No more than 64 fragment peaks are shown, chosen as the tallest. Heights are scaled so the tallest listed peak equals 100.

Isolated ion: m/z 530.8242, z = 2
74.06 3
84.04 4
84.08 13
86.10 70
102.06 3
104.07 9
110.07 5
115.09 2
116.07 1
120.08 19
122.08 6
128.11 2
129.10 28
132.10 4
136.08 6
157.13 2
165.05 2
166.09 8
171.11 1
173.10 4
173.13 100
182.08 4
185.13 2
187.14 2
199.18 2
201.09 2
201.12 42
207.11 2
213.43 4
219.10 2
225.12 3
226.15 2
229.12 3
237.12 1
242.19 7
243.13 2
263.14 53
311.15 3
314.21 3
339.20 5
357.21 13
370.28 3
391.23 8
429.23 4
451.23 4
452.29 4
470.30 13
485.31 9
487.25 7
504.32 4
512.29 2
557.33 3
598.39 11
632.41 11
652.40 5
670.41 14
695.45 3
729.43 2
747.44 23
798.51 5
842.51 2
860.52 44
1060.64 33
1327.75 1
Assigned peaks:
84.08  imm K-NH3
86.10  imm L/I
120.08  imm F
166.09  y1
173.13  a2
201.12  b2
226.15  internal KP
229.12  internal ID
242.19  internal KL
263.14  y2
314.21  b3
357.21  internal IDK
370.28  internal KLK
391.23  y3
429.23  b4
470.30  internal IIDK
485.31  internal DKLK
504.32  y4
557.33  b5
632.41  y5
652.40  b6-H2O
670.41  b6
729.43  y6-H2O
747.44  y6
798.51  b7
842.51  y7-H2O
860.52  y7
1060.64  prec
Leading candidate: SIIDKLKPF - 0.99
PTMs: none
Chemical formula: C51H85N11O13
Explained intensity: 78%
Bonds covered: 7 of 8
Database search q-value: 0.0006
Protein: Sacsin (SACS, Q9NZJ4)
Residues: 2336-2344
Residues whose order the peaks leave open: S1-I2

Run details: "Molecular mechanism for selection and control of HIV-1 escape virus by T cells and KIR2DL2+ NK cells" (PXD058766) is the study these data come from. Organisms in this study: Homo sapiens and Human immunodeficiency virus 1. The study examines how HLA-C*12:02-restricted CD8+ T cells select an HIV-1 Pol escape mutant (PolV472A) and how KIR2DL2+ NK cells recognise cells infected with it. HLA class I immunopeptidomes were profiled from CD4.221-C*12:02 cells infected with wild-type NL4-3 or the PolV472A mutant virus, each sample split into odd and even HPLC fraction pools. Experimental condition: strain: CD4.221-C*12:02; material: B lymphoblastoid cells; treatment: HIV-1 NL4-3 PolV472A infection; genotype: virus Pol V472A mutant; time: 3 days post infection; extract: HLA class I peptides (W6/32 immunoprecipitation); fraction: odd fraction pool. Was there a digestion step? No, the peptides were measured without protease treatment. Run on Q Exactive HF.